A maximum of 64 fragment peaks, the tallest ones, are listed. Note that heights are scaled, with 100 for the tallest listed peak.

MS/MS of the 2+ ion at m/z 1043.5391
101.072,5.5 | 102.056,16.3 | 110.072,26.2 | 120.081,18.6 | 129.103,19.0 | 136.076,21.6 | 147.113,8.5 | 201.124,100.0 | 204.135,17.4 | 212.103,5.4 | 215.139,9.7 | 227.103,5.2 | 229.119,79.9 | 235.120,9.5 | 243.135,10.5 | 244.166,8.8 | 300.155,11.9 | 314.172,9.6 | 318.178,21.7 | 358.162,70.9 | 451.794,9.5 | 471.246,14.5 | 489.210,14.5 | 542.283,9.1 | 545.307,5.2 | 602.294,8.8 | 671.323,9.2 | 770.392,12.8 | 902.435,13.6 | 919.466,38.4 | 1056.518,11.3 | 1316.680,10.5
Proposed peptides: {"DLEIAEVLFHPNYNINGK": 0.99}
Calculated mass: 2085.0531 Da
Precursor error: +5.1 ppm
Explained intensity: 95%
Bond coverage: 13 of 17
Observed mass: 2085.064 Da
Residues whose order the peaks leave open: D1-L2, P11-Y13, N14-I15
Annotation:
- 201.12: a2+
- 229.12: b2+
- 358.16: b3+
- 919.47: y8+
- 110.07: imm. H
- 318.18: y3+
- 136.08: imm. Y
- 129.10: y1-H2O+
- 120.08: imm. F
- 204.14: y2+
- 102.06: imm. E
- 489.21: internal PNYN
- 471.25: b4+
- 902.44: y8-NH3+
- 770.39: b7+
- 300.16: internal AEV
- 1056.52: y9+
- 243.14: internal LE
- 1316.68: y11+
- 215.14: internal LE-CO
- 314.17: internal EIA
- 235.12: internal HP
- 671.32: b6+
- 542.28: b5+
- 602.29: y10++
- 147.11: y1+
- 212.10: internal PN
- 545.31: y5+

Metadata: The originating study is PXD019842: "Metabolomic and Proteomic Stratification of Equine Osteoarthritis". The sample under study is from Equus caballus. Recorded for this sample: material: synovial fluid; extract: native (no depletion). The digest was prepared with trypsin. Measurements were performed with Q Exactive as the instrument.